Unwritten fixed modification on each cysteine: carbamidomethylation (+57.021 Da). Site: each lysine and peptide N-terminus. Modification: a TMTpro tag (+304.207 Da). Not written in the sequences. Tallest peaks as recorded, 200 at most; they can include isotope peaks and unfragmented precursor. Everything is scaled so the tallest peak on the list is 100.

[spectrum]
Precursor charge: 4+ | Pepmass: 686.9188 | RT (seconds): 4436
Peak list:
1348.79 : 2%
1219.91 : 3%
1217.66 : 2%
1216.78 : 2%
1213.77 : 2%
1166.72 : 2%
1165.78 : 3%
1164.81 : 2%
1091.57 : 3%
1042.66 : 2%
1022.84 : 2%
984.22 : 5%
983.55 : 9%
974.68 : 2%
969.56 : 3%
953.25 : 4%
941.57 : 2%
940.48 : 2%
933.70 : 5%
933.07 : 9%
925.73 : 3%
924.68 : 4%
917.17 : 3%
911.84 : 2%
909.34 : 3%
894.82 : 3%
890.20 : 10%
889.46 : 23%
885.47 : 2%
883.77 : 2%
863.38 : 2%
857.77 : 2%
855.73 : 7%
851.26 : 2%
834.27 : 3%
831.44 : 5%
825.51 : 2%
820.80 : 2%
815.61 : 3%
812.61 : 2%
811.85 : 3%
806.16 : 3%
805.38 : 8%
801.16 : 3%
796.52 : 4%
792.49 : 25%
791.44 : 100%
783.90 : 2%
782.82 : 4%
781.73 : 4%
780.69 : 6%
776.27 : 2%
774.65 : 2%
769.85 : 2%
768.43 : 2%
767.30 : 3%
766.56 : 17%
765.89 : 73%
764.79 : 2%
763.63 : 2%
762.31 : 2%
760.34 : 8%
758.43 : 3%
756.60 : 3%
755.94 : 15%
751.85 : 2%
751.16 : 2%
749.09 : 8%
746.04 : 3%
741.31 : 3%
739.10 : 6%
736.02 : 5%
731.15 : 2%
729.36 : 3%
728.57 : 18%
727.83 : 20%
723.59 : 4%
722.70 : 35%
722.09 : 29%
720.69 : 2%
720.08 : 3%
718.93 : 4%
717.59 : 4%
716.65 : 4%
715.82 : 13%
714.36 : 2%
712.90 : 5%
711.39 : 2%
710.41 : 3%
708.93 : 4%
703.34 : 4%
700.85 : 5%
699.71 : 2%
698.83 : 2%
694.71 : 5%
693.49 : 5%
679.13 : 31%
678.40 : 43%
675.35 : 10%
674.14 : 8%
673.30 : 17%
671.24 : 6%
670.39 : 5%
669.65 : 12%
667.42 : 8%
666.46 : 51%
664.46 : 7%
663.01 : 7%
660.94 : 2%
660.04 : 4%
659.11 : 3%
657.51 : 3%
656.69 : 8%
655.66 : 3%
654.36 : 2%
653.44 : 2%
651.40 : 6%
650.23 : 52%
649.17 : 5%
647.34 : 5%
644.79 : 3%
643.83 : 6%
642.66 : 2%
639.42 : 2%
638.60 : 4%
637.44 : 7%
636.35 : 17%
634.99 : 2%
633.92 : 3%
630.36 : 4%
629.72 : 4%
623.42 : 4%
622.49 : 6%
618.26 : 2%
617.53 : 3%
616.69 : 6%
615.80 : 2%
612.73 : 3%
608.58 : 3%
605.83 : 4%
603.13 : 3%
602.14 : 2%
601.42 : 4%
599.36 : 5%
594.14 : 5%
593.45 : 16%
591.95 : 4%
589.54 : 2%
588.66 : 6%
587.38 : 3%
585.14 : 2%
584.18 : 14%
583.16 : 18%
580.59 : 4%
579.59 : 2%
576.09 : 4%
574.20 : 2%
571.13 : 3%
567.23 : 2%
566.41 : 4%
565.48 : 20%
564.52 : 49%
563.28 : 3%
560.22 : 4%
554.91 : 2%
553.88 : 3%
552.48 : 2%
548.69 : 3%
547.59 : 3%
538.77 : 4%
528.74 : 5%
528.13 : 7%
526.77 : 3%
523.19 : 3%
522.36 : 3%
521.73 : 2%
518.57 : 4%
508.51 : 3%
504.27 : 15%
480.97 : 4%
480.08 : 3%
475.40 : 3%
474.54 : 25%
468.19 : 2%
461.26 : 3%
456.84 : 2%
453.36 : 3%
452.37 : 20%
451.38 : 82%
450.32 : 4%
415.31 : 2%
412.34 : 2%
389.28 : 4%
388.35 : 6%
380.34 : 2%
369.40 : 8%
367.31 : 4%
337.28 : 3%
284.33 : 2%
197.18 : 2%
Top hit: KPLPPEPAAAPVSTSELK
Chance of being right: 98%
Modified residues: only the fixed ones
Elemental formula: C107[13C]21H213N23[15N]6O35
Theoretical neutral mass: 2743.6306 Da
Intensity explained: 27%
Backbone bonds with an ion: 10 of 17
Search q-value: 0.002
Taxon: Homo sapiens
Residues whose order the peaks leave open: P2-L3, P4-E6, P7-A9, P11-V12, S13-T14
Fragment assignments: b10++ = 791.44 | y1 = 451.38 | y2 = 564.52 | b3++ = 474.54 | b12++ = 889.46 | y2 isotope = 565.48 | y1 isotope = 452.37 | y8++ = 583.16 | b6++ = 636.35 | b9++ = 755.94 | b14++ = 983.55 | b1++ = 369.40 | y3 = 693.49

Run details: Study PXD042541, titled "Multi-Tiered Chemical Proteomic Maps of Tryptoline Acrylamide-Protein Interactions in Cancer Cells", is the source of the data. The specimen is from Homo sapiens. Experimental condition: strain: Ramos; material: cells. The peptides result from digestion with trypsin. Fragmentation was done with CID. MS2 resolution: low (0.5 m/z tolerance).